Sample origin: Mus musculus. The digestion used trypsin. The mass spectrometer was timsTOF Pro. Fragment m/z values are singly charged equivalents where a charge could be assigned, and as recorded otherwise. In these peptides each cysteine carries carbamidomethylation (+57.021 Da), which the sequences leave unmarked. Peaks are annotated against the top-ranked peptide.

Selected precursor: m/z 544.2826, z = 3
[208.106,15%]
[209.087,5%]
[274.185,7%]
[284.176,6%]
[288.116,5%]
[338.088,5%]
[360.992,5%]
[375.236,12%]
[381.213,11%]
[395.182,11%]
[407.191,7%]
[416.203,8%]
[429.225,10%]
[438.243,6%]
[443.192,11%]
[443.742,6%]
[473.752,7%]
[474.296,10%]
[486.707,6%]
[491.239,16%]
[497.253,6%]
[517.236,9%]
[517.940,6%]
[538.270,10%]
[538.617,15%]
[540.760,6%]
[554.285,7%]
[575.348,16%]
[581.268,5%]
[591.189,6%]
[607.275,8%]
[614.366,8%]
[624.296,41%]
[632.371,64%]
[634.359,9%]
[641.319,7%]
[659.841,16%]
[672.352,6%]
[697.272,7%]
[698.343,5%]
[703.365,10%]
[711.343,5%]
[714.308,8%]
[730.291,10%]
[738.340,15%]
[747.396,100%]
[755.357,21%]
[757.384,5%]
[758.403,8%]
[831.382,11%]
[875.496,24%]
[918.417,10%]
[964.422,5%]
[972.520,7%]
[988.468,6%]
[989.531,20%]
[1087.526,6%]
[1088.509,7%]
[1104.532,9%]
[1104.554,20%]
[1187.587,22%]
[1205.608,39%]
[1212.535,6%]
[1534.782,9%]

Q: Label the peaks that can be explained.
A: y2 +VR at 274.19, y3 +T at 375.24, y4 +V at 474.30, y5 +T at 575.35, y6 +G at 632.37, y7 +D at 747.40, y8 +K at 875.50, y8++ at 438.24, y9 +N at 989.53, y10 +D at 1104.55, y11 +T at 1205.61, y12++ +I at 659.84, y13++ +S at 703.37, y6-H2O at 614.37, y9-NH3 at 972.52, y10-NH3 at 1087.53, y11-H2O at 1187.59, b2-H2O at 208.11, b6-H2O at 624.30, b7-H2O at 738.34, b9-H2O++ at 491.24, precursor-NH3+++ at 538.62

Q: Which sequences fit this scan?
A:
1. QPSITDNKDGTVTVR	very high, 99%

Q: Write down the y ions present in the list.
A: y2, y3, y4, y5, y6, y7, y8, y9, y10, y11, y12 and y13.

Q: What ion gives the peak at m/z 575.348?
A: mz=575.348; ion=y5; description=the last 5 residues (TVTVR), charge 1+

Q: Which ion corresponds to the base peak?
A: Peak m/z 747.396 -> y7: the last 7 residues (DGTVTVR), charge 1+.